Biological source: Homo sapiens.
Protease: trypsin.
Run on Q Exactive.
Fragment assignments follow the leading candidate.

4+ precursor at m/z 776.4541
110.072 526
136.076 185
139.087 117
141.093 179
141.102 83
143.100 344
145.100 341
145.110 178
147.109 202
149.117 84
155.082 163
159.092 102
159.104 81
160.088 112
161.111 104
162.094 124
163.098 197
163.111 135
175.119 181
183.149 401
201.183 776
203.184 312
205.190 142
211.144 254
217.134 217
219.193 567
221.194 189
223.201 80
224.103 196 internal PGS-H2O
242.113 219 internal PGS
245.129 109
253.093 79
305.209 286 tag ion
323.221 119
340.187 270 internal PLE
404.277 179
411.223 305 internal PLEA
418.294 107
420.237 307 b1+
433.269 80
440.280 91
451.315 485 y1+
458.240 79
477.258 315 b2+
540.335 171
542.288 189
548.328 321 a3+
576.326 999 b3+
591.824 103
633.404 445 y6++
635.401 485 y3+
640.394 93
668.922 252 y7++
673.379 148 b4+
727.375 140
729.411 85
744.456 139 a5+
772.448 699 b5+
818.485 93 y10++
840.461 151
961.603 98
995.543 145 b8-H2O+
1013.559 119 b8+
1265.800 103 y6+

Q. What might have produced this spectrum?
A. [iTRAQ8plex]-DGVPVPGSPFPLEAVAPTK[iTRAQ8plex]PSK[iTRAQ8plex]
Chance of being right: 0.99

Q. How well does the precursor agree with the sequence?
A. Using the theoretical m/z of 776.4546, one obtains an error of -0.6 ppm.

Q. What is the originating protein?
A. Filamin-A (FLNA, P21333), residues 1048 to 1069.

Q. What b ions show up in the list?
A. b1, b2, b3, b4, b5 and b8.

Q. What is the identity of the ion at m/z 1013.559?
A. m/z 1013.559 is due to b8+, that is, the first 8 residues (DGVPVPGS), charge 1+.